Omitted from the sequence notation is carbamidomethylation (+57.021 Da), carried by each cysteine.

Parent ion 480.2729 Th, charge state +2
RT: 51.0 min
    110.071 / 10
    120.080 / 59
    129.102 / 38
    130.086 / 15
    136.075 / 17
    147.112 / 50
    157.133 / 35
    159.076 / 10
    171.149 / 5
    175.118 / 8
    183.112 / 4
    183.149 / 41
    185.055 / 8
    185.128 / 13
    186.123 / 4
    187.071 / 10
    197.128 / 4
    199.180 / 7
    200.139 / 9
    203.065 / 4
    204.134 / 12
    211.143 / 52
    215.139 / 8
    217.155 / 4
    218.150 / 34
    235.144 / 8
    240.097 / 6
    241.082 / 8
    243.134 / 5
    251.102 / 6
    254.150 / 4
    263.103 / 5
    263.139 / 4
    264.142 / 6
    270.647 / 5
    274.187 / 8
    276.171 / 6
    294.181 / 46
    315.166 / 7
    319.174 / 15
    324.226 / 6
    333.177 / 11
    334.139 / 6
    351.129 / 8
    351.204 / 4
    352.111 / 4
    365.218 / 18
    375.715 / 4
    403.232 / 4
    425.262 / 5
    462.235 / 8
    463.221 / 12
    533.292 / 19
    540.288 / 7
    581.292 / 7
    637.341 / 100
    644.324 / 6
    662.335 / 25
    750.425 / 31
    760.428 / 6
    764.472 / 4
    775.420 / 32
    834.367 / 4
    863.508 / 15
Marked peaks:
129.102	y1-H2O
130.086	y1-NH3
147.112	y1
157.133	a2
185.128	b2
186.123	y2-H2O
204.134	y2
315.166	y3-H2O
333.177	y3
533.292	y5
644.324	y6-H2O
662.335	y6
775.420	y7
Peptide matches:
  ALIESIEGK (confidence 0.99)
Mods: none; Elemental formula: C42H74N10O15; Monoisotopic mass: 958.5335 Da; Share of listed intensity explained: 28%; Protein match: NADH dehydrogenase [ubiquinone] flavoprotein 1, mitochondrial (NDUFV1, P49821); Taxon: Homo sapiens; Measured neutral mass: 958.531 Da; Order not shown by the fragments: A1-L2, S5-I6

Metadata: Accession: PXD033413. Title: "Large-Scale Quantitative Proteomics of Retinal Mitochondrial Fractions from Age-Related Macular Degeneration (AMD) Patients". Taxonomy: Homo sapiens. Digested with trypsin. Instrument = Orbitrap Fusion Lumos.